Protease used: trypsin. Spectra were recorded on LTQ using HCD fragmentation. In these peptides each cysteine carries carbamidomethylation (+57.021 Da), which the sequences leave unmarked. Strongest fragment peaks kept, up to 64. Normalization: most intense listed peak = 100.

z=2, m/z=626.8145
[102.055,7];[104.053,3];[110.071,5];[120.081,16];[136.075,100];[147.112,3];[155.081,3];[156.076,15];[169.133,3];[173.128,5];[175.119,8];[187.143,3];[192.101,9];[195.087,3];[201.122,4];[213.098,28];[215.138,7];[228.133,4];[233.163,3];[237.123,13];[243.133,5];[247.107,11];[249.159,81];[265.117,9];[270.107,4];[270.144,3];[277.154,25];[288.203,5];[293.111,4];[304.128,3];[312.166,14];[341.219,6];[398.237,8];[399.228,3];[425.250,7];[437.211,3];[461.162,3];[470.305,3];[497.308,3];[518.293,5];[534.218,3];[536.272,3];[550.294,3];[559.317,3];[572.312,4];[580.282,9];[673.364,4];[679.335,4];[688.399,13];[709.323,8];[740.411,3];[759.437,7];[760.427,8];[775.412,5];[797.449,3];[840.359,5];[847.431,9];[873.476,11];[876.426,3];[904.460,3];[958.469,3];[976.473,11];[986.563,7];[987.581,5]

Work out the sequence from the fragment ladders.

Precursor at m/z 626.8145 and 2+, hence neutral mass 1251.614 Da.

y-ion series, C-terminus onward, starting at 19.018 (water plus a proton):
y1 156.076: +137.058 = H
y2 213.098: +57.022 = G
y3 312.166: +99.068 = V
y4 425.250: +113.084 = L/I
y5 572.312: +147.062 = F
y6 673.364: +101.052 = T
y8 847.431: +174.067 = possibly S + S
y9 976.473: +129.042 = E
Gap between the last y ion and the whole peptide (MH+): 276.15 = possibly L/I + Y (order not shown)

Combined: <276.15>E<174.067>TFLVGH. These steps give only the mass of each gap. Read L as L or I.

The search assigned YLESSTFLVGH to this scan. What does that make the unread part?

Gap 276.15 -> YL (276.147)
Gap 174.067 -> SS (174.064)
Its calculated mass is 1251.614 Da, and the precursor gives 1251.614.

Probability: 99%
Peaks accounted for:
m/z 156.076: y1 +H
m/z 213.098: y2 +G
m/z 312.166: y3 +V
m/z 425.250: y4 +L
m/z 572.312: y5 +F
m/z 673.364: y6 +T
m/z 847.431: y8 +SS
m/z 976.473: y9 +E
m/z 277.154: b2 +YL
m/z 195.087: y2-H2O
m/z 958.469: y9-H2O
m/z 536.272: y10-H2O^2
m/z 249.159: a2
m/z 215.138: internal LE-CO
m/z 243.133: internal LE
m/z 102.055: imm(E)
m/z 110.071: imm(H)
m/z 120.081: imm(F)
m/z 136.075: imm(Y)